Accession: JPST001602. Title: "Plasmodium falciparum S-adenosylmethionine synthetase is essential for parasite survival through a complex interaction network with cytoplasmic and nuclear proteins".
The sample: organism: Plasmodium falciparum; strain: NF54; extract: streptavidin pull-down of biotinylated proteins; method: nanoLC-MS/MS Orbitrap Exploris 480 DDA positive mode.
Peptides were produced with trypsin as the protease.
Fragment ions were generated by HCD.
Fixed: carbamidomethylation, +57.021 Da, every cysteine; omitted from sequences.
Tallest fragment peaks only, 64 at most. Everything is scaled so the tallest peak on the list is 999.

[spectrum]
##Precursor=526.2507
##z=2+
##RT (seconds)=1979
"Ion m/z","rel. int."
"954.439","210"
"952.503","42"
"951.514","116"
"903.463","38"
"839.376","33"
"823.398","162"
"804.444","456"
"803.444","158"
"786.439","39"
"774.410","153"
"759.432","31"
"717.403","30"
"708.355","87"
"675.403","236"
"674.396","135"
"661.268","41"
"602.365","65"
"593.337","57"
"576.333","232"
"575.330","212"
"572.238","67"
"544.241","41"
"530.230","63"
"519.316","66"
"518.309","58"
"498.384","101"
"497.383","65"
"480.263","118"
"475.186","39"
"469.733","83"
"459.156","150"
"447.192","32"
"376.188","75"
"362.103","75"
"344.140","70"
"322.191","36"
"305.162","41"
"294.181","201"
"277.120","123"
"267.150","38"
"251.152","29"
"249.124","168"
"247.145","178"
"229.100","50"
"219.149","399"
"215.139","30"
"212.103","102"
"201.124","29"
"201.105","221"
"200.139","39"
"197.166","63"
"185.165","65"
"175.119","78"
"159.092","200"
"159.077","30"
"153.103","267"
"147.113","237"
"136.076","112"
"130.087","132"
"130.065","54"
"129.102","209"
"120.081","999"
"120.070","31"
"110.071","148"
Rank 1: PMDDIWFK 99%
Modifications: none
Molecular formula: C50H70N10O13S
Monoisotopic mass: 1050.4845 Da
Precursor error: +2.3 ppm
Backbone bonds with an ion: 6 of 7
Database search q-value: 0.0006
Measured neutral mass: 1050.487 Da
Residues whose order the peaks leave open: none
Labelled peaks: {"F immonium": 120.081, "y1": 147.113, "a2": 201.105, "y4-H2O": 575.330, "y7": 954.439, "y1-H2O": 129.102, "y2": 294.181, "W immonium": 159.092, "y6": 823.398, "b4": 459.156, "y1-NH3": 130.087, "y3": 480.263, "int(MDD)": 362.103, "b5": 572.238, "b2": 229.100, "a5": 544.241, "int(MDDI)": 475.186}